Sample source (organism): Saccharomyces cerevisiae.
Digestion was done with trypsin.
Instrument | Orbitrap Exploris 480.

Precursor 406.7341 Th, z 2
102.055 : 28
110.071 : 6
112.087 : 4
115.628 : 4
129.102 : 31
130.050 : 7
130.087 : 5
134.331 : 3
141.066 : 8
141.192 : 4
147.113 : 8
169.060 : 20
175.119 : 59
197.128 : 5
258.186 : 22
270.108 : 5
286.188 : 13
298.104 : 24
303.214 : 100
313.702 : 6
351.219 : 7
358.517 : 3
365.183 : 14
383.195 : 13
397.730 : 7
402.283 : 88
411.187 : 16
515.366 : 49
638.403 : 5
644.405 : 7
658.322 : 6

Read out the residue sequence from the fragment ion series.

The neutral mass calculated from the precursor m/z 406.7341 and charge 2+ is 811.454 Da.

From the C-terminus, the y series, with water plus one proton (19.018) as its origin:
y1 175.119: +156.101 = R
y2 303.214: +128.095 = K
y3 402.283: +99.069 = V
y4 515.366: +113.083 = L/I
y5 644.405: +129.039 = E
Gap between the last y ion and the whole peptide (MH+): 168.06 = a gap of unknown composition

b series, N-terminal end first, starting from the mass of a proton (1.007):
b(n) 169.060: +168.053 = a gap of unknown composition
b(n) 298.104: +129.044 = E
b(n) 411.187: +113.083 = L/I
Last b ion to MH+ minus water: 383.26 = a gap of unknown composition

Reading, N- to C-terminus: {168.053}ELVKR (unresolved stretches are given as masses). I and L are not distinguished.

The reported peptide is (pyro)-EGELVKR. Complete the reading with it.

(pyro)-EG weighs 168.053, for the gap of 168.053.
Its calculated mass is 811.455 Da, and the precursor gives 811.454.

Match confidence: 90%
Labelled peaks:
ion	m/z
y1	175.119
y2	303.214
y3	402.283
y4	515.366
y4^2+	258.186
y5	644.405
y6^2+	351.219
b2	169.060
b3	298.104
b4	411.187
y2-NH3	286.188
y5-H2O^2+	313.702
a2	141.066
a3	270.108
a4	383.195
precursor-H2O^2+	397.730
immonium E	102.055
immonium R-NH3	112.087